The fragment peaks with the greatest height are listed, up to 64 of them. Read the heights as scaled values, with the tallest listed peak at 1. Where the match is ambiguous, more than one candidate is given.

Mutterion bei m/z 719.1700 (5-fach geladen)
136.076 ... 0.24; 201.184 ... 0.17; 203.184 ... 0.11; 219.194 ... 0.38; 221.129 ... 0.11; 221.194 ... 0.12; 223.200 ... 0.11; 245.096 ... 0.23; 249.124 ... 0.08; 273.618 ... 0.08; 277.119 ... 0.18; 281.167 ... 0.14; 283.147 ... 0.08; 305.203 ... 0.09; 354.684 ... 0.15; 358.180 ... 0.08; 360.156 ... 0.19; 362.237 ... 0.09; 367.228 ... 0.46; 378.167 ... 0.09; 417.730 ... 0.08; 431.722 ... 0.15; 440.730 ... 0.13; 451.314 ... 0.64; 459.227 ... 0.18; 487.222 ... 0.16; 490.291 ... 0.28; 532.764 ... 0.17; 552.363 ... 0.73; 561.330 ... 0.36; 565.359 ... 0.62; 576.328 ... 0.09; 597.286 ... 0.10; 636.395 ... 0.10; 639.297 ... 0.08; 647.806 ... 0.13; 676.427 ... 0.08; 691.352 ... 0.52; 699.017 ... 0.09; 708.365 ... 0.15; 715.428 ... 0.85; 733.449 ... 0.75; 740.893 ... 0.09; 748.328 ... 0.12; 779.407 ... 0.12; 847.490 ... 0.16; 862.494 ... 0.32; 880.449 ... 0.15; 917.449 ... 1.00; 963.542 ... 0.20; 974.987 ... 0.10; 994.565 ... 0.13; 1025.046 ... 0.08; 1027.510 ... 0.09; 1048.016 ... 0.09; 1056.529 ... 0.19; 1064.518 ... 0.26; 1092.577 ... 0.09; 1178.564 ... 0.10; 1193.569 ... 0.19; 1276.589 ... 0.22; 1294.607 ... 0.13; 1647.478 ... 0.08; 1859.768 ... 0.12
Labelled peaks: Y immonium 136.076; TF-CO internal 221.129; PM[Oxidation] internal 245.096; TF internal 249.124; EF internal 277.119; PM[Oxidation]L internal 358.180; b1 362.237; y4++ 367.228; y1 451.314; PM[Oxidation]LE internal 487.222; b2 490.291; b3 561.330; y2 565.359; y3 636.395; b4 708.365; y4 733.449; y10++ 740.893; PM[Oxidation]LEFN internal 748.328; b5 779.407; y5 847.490; b6 880.449; b13++ 974.987; y6 994.565; b7 1027.510; b14-NH3++ 1048.016; b14++ 1056.529; b16++ 1178.564
Possible identities:
#1 [iTRAQ8plex]-GQAM[Oxidation]ATFGTESK[iTRAQ8plex]DYPM[Oxidation]LEFNPANK[iTRAQ8plex], probability 85%
#2 [iTRAQ8plex]-GQAM[Oxidation]ATFGTESK[iTRAQ8plex]DYP[Oxidation]MLEFNPANK[iTRAQ8plex], probability 10%
The peaks do not settle the modification site.
PTMs: an iTRAQ 8-plex tag on the N-terminus, oxidation on M4, an iTRAQ 8-plex tag on K12, oxidation on M16 and an iTRAQ 8-plex tag on K24; Error: -0.5 ppm; Measured neutral mass: 3590.814 Da

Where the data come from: Sample organism: Phaeodactylum tricornutum. Measurements were performed with LTQ Orbitrap Velos as the instrument.